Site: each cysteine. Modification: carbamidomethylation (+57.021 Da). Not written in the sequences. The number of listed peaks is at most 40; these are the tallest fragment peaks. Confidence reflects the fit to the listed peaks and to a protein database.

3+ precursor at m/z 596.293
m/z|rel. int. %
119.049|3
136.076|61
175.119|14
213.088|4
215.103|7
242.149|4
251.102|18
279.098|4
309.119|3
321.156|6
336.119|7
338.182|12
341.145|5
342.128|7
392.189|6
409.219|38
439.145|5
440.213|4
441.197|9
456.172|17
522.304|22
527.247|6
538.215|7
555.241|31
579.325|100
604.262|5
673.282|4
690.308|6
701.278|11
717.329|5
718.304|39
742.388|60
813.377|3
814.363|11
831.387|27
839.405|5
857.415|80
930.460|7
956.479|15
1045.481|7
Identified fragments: 175.12 is y1 | 338.18 is y2 | 409.22 is y3 | 522.30 is y4 | 579.33 is y5 | 742.39 is y6 | 857.42 is y7 | 956.48 is y8 | 213.09 is b2 | 456.17 is b4 | 555.24 is b5 | 718.30 is b6 | 831.39 is b7 | 930.46 is b8 | 1045.48 is b9 | 321.16 is y2-NH3 | 392.19 is y3-NH3 | 839.41 is y7-H2O | 439.15 is b4-NH3 | 538.22 is b5-NH3 | 701.28 is b6-NH3 | 813.38 is b7-H2O | 814.36 is b7-NH3 | 527.25 is a5 | 690.31 is a6 | 215.10 is int. VD | 242.15 is int. GLA | 251.10 is int. DY-CO | 279.10 is int. DY | 336.12 is int. DYG | 341.15 is int. PDQ | 440.21 is int. PDQV | 136.08 is Y immonium
Best hit: N[Deamidated]PDQVYLVDYGLAYR, probability 80%; else NPDQ[Deamidated]VYLVDYGLAYR, probability 20%
The peaks do not settle the modification site.
Organism: Homo sapiens | Observed mass: 1785.857 Da

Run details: The sample material stems from Homo sapiens. For digestion, trypsin was used. Peptide fragmentation: HCD.